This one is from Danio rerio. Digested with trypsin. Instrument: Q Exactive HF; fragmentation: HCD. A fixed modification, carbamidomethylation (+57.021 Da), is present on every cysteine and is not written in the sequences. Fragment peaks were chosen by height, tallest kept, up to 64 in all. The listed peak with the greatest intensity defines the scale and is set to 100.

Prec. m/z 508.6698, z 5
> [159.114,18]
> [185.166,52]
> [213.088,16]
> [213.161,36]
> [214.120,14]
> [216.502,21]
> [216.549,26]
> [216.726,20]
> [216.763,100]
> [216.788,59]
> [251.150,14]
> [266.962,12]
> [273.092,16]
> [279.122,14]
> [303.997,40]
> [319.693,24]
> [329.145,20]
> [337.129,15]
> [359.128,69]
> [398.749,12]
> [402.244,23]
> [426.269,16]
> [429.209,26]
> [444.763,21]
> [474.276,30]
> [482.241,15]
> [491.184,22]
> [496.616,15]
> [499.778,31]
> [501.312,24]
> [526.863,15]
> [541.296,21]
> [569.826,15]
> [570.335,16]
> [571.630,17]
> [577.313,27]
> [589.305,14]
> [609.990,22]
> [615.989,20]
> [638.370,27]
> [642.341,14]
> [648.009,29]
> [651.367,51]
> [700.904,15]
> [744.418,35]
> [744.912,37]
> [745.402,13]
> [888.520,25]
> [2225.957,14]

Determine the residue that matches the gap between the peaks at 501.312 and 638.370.
A gap of 137.058 fits histidine (H), residue mass 137.059.

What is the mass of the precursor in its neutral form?
It comes to 2538.313 Da, via (m/z − 1.00728) × 5.

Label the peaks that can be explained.
a2: 185.166
y11²⁺: 651.367
b2: 213.161
y13²⁺: 744.418
y18³⁺: 648.009
y6: 638.370
y16³⁺: 577.313
y8: 888.520
y5: 501.312
y6²⁺: 319.693
y4: 402.244
y8²⁺: 444.763
b5: 541.296
int VND: 329.145
b4: 426.269
y13³⁺: 496.616
y10²⁺: 569.826
y12²⁺: 700.904

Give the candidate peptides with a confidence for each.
{"LVVNDGPDGGQSVYHIHIHVLGGR": "99%"}

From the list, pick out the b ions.
b2, b4 and b5.

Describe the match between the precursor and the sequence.
The calculated m/z equals 508.6691; accordingly, the error equals +1.4 ppm.

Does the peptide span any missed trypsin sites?
None were missed.